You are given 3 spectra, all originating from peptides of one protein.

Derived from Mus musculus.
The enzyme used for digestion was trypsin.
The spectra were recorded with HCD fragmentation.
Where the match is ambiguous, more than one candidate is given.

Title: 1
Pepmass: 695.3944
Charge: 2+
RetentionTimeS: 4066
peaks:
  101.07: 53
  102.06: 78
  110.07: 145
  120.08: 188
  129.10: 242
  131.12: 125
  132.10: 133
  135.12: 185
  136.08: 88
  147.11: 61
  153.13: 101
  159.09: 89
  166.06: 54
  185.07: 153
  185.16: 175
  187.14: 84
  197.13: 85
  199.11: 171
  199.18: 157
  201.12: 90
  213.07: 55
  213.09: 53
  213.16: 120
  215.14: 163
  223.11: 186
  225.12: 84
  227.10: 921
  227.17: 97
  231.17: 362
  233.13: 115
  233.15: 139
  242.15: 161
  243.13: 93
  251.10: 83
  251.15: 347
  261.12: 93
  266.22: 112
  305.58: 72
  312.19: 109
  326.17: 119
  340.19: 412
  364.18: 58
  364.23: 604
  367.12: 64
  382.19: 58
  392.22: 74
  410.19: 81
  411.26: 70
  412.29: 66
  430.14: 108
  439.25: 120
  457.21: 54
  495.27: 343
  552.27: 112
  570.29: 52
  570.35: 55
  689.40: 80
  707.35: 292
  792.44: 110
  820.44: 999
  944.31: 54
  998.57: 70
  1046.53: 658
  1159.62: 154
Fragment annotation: b7 at 820.44, b9 at 1046.53, b3 at 364.23, IPE internal at 340.19, y2 at 231.17, b2 at 251.15, b4 at 495.27, b6 at 707.35, b10 at 1159.62, immonium H at 110.07, y1 at 132.10, PEIV internal at 439.25, y2-H2O at 213.16, PDI internal at 326.17, PDIPE internal at 552.27, a7 at 792.44, immonium E at 102.06, HIM internal at 382.19, y5 at 570.35, IMPD internal at 457.21
Match: IHIMPDIPEIVL (near certain)

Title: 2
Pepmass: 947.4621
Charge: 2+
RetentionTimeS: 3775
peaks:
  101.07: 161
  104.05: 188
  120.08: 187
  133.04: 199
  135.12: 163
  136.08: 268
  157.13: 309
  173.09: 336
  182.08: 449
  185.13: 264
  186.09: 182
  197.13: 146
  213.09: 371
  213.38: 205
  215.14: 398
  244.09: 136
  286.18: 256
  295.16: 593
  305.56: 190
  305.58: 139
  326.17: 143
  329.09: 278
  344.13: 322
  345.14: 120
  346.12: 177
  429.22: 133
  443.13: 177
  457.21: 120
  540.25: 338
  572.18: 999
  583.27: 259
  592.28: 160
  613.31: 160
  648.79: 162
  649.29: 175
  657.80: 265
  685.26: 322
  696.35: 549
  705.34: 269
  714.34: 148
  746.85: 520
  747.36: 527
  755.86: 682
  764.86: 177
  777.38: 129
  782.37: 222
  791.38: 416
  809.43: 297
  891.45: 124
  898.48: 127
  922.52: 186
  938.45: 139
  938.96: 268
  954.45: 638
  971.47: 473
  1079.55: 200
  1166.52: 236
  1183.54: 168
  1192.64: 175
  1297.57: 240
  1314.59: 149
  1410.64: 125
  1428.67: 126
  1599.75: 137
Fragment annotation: b5-NH3 at 572.18, b13-H2O++ at 755.86, b8-NH3 at 954.45, y2 at 295.16, b8 at 971.47, y1 at 182.08, b14-H2O++ at 791.38, LT internal at 215.14, PD internal at 213.09, TA internal at 173.09, PDM internal at 344.13, b6-NH3 at 685.26, AL-CO internal at 157.13, b3-NH3 at 329.09, b12-H2O++ at 705.34, immonium Y at 136.08, parent-H2O++ isotope at 938.96, b11++ at 657.80, AL internal at 185.13, b10-H2O++ at 583.27, LTA internal at 286.18, b11-NH3 at 1297.57, b10-NH3 at 1166.52, y9 at 1079.55, immonium C(cam) at 133.04, immonium M at 104.05, b2 at 186.09, b4-NH3 at 443.13, b3 at 346.12, b13++ at 764.86, y10 at 1192.64, b11-H2O++ isotope at 649.29, b10 at 1183.54, b11-H2O++ at 648.79, a1 at 101.07, b10++ at 592.28, b11 at 1314.59, b12++ at 714.34, LT-H2O internal at 197.13, parent-H2O++ at 938.45, b14 at 1599.75, NE internal at 244.09, b12-NH3 at 1410.64, PDML internal at 457.21
Match: QGC[Carbamidomethyl]NEILRPDMLTALY (near certain)

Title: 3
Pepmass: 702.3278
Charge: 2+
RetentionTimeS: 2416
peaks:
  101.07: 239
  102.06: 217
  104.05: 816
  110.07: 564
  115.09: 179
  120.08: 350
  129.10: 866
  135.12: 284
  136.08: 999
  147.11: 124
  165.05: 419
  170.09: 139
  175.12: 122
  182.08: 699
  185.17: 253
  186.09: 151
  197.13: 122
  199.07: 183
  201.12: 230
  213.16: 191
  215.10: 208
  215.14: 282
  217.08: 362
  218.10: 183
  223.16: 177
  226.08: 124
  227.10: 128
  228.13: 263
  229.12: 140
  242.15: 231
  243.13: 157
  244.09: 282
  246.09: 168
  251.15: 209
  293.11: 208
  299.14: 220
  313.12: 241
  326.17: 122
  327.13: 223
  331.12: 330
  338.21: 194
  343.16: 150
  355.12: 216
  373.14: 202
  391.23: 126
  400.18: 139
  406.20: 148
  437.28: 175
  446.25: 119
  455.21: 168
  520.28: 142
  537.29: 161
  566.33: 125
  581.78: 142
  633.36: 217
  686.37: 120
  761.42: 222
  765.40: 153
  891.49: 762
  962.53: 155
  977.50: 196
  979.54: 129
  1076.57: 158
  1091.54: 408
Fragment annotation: immonium Y at 136.08, immonium M at 104.05, y1 at 182.08, b9 at 1091.54, SEN internal at 331.12, y2 at 313.12, immonium Q at 101.07, b6 at 761.42, immonium E at 102.06, b5 at 633.36, b8 at 977.50, YEL internal at 406.20, b4 at 520.28, b3 at 391.23
Match: KVYELQSENMY (near certain)

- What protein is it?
  Nebulin (Neb, A0A571BF58).